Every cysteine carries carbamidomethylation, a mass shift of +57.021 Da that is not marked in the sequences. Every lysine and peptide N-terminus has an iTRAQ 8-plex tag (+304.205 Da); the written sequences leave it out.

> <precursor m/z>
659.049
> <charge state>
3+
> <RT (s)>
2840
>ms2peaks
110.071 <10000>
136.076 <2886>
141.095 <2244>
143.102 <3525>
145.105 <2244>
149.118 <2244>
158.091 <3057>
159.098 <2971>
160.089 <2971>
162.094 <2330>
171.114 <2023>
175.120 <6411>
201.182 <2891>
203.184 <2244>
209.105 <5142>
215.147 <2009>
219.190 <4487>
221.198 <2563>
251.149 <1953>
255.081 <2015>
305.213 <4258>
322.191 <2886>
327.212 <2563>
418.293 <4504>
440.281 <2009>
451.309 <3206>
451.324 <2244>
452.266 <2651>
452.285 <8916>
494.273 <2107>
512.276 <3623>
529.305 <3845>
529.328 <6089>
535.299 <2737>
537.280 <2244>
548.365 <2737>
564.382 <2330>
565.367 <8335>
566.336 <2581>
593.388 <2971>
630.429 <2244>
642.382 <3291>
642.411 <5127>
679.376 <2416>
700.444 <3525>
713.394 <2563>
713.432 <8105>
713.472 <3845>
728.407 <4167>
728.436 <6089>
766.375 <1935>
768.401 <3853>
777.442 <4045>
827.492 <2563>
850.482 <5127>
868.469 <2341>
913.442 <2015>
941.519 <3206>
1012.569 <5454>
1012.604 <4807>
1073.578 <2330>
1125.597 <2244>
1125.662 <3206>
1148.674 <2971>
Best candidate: FLYVGGALHALPSGLR
Confidence: 99%
Other possibilities: none
Elemental formula: C86[13C]7H147N24[15N]O22
Calculated mass: 1974.1358 Da
Intensity explained: 42%
Backbone bonds with an ion: 10 of 15
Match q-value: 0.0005
Protein: Protoporphyrinogen oxidase (PPOX, A0ABI7Y4G5)
Location: 109-124
Species: Felis catus
Explained peaks:
immonium H: 110.071
immonium Y: 136.076
y1-NH3+: 158.091
y1+: 175.120
intact tag: 305.213
y3-H2O+: 327.212
b1+: 452.285
y5-NH3+: 512.276
y5+: 529.305
b2+: 565.367
y6+: 642.382
a3+: 700.444
y7+: 713.432
b3+: 728.436
b4+: 827.492
y8+: 850.482
b7+: 1012.569
b8+: 1125.662
y12+: 1148.674

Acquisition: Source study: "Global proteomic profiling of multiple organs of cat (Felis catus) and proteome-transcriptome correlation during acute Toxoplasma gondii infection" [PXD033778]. Taxon: Felis catus. For digestion, trypsin was used. The instrument in this experiment was TripleTOF 5600.